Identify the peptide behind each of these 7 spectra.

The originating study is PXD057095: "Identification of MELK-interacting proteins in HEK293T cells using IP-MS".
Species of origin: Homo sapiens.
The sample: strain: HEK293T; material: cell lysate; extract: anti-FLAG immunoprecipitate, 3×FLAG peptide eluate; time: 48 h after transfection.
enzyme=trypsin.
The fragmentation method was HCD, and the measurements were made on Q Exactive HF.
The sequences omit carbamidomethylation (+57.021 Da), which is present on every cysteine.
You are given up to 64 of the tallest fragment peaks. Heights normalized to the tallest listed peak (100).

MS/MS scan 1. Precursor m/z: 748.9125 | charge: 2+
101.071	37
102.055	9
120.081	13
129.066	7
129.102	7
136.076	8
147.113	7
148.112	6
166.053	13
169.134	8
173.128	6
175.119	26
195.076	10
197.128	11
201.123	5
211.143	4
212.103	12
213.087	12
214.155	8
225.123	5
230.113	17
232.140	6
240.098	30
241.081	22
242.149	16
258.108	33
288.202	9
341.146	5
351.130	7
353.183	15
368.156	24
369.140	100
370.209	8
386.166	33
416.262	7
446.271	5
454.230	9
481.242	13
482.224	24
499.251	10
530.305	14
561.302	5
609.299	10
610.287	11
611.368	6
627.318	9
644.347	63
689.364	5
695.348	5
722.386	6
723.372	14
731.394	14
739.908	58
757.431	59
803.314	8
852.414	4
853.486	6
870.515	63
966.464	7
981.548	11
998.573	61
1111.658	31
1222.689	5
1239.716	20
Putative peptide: QEQLQLINNQLR
Certainty: high, 99%
Precursor error: -0.2 ppm; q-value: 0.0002
Labelled peaks: 175.119 is y1 | 288.202 is y2 | 416.262 is y3 | 530.305 is y4 | 644.347 is y5 | 757.431 is y6 | 870.515 is y7 | 998.573 is y8 | 1111.658 is y9 | 1239.716 is y10 | 258.108 is b2 | 386.166 is b3 | 499.251 is b4 | 981.548 is y8-NH3 | 1222.689 is y10-NH3 | 240.098 is b2-H2O | 241.081 is b2-NH3 | 368.156 is b3-H2O | 369.140 is b3-NH3 | 481.242 is b4-H2O | 482.224 is b4-NH3 | 609.299 is b5-H2O | 610.287 is b5-NH3 | 722.386 is b6-H2O | 723.372 is b6-NH3 | 101.071 is a1 | 230.113 is a2 | 739.908 is precursor-H2O²⁺ | 214.155 is int. QL-CO | 242.149 is int. QL | 370.209 is int. QLQ | 102.055 is Imm-E

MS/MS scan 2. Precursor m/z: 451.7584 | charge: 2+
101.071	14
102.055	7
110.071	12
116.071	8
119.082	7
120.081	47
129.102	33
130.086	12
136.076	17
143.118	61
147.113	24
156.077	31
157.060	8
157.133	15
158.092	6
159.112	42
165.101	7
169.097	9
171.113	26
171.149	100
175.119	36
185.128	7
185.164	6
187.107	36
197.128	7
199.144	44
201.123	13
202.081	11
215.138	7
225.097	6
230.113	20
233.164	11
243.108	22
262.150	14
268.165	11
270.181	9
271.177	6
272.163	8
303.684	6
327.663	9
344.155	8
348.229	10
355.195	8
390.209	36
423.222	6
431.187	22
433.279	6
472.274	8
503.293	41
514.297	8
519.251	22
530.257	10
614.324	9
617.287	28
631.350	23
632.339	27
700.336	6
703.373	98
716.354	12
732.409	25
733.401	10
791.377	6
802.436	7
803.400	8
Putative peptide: GLTQIQSR
Certainty: high, 99%
Precursor error: +4.6 ppm; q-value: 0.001
Labelled peaks: 175.119 is y1 | 262.150 is y2 | 390.209 is y3 | 503.293 is y4 | 631.350 is y5 | 171.113 is b2 | 272.163 is b3 | 158.092 is y1-NH3 | 614.324 is y5-NH3 | 143.118 is a2 | 101.071 is Imm-Q

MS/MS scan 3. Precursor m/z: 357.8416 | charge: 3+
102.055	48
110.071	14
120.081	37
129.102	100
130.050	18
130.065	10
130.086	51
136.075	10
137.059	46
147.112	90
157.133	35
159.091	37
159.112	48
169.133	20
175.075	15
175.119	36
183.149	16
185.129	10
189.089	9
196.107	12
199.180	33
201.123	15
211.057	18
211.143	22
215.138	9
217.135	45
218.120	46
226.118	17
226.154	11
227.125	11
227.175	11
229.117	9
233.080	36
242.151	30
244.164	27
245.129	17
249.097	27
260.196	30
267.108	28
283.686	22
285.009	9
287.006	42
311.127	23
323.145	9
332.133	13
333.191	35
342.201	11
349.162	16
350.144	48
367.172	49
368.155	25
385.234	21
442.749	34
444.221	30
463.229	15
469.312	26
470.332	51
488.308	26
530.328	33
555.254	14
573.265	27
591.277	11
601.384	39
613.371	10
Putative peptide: EHTIEEWK
Certainty: high, 98%
Precursor error: -0.3 ppm; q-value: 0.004
Labelled peaks: 147.112 is y1 | 333.191 is y2 | 591.277 is y4 | 267.108 is b2 | 368.155 is b3 | 129.102 is y1-H2O | 130.086 is y1-NH3 | 444.221 is y3-H2O | 573.265 is y4-H2O | 249.097 is b2-H2O | 350.144 is b3-H2O | 463.229 is b4-H2O | 102.055 is a1 | 110.071 is Imm-H | 159.091 is Imm-W

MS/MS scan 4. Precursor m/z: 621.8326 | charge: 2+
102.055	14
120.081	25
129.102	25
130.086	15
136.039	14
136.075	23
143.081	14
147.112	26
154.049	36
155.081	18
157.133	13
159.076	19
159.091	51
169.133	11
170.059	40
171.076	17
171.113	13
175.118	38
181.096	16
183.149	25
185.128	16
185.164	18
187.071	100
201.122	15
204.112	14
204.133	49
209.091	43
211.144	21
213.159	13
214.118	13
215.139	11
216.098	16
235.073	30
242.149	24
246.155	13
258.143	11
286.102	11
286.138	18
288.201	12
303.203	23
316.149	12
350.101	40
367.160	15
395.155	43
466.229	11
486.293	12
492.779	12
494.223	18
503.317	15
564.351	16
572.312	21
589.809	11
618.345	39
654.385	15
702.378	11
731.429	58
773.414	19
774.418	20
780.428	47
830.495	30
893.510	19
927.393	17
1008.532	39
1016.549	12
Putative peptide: EPGEVIDSLVGK
Certainty: high, 99%
Precursor error: +0.3 ppm; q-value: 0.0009
Labelled peaks: 147.112 is y1 | 204.133 is y2 | 303.203 is y3 | 503.317 is y5 | 618.345 is y6 | 731.429 is y7 | 830.495 is y8 | 129.102 is y1-H2O | 130.086 is y1-NH3 | 486.293 is y5-NH3 | 209.091 is b2-H2O | 395.155 is b4-H2O | 494.223 is b5-H2O | 102.055 is a1 | 286.138 is int. GEV | 316.149 is int. IDS

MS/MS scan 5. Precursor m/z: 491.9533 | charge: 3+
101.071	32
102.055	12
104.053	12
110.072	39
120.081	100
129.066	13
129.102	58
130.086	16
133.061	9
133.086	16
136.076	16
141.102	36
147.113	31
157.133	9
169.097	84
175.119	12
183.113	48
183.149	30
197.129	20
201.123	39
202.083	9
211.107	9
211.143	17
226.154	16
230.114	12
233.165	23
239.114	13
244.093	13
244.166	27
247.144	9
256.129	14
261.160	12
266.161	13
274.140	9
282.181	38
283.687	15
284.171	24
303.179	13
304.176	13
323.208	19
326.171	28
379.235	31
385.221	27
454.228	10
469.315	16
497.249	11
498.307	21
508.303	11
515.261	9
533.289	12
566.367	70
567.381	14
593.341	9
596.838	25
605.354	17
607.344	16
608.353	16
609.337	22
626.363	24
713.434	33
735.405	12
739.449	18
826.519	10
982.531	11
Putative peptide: PALPLDQLQITHK
Certainty: high, 99%
Precursor error: +2.0 ppm; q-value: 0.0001
Labelled peaks: 147.113 is y1 | 284.171 is y2 | 385.221 is y3 | 498.307 is y4 | 626.363 is y5 | 739.449 is y6 | 982.531 is y8 | 596.838 is y10²⁺ | 169.097 is b2 | 282.181 is b3 | 379.235 is b4 | 607.344 is b6 | 735.405 is b7 | 129.102 is y1-H2O | 130.086 is y1-NH3 | 266.161 is y2-H2O | 608.353 is y5-H2O | 609.337 is y5-NH3 | 141.102 is a2 | 326.171 is int. PLD | 454.228 is int. PLDQ | 101.071 is Imm-Q | 110.072 is Imm-H

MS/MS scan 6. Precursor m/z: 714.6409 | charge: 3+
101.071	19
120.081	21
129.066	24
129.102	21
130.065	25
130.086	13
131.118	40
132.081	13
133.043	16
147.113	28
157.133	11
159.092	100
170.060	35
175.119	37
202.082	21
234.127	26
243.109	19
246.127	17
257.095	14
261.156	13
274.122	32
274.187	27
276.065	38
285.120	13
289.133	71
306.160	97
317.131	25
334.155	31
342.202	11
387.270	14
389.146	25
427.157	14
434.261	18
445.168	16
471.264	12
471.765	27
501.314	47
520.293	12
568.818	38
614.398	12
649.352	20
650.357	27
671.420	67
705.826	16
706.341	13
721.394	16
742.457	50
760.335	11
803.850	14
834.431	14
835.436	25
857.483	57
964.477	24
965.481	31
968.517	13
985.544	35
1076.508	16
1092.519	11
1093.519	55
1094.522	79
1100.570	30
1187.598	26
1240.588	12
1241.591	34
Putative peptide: ICDFGTACDIQTHM(ox)TNNK
Certainty: fairly high, 90%
Precursor error: +1.5 ppm; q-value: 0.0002
Labelled peaks: 147.113 is y1 | 261.156 is y2 | 760.335 is y6 | 803.850 is y14²⁺ | 274.122 is b2 | 389.146 is b3 | 129.102 is y1-H2O | 130.086 is y1-NH3 | 246.127 is a2 | 101.071 is Imm-Q | 120.081 is Imm-F | 133.043 is Imm-C(cam)

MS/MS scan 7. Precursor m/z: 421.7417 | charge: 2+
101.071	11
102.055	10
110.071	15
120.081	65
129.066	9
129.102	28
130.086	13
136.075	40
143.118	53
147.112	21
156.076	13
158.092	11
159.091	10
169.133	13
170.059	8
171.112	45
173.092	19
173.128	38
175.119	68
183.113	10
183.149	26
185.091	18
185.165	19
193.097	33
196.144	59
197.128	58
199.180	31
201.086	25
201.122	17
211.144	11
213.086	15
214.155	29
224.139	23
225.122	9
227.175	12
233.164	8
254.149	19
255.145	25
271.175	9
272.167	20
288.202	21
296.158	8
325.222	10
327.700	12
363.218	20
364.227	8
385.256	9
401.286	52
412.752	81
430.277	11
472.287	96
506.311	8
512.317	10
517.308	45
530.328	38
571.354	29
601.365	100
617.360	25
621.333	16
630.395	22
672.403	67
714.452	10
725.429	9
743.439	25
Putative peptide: DPLSALAR
Certainty: fairly high, 90%
Precursor error: +3.7 ppm; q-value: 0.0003
Labelled peaks: 175.119 is y1 | 430.277 is y4 | 517.308 is y5 | 630.395 is y6 | 364.227 is y7²⁺ | 213.086 is b2 | 158.092 is y1-NH3 | 185.091 is a2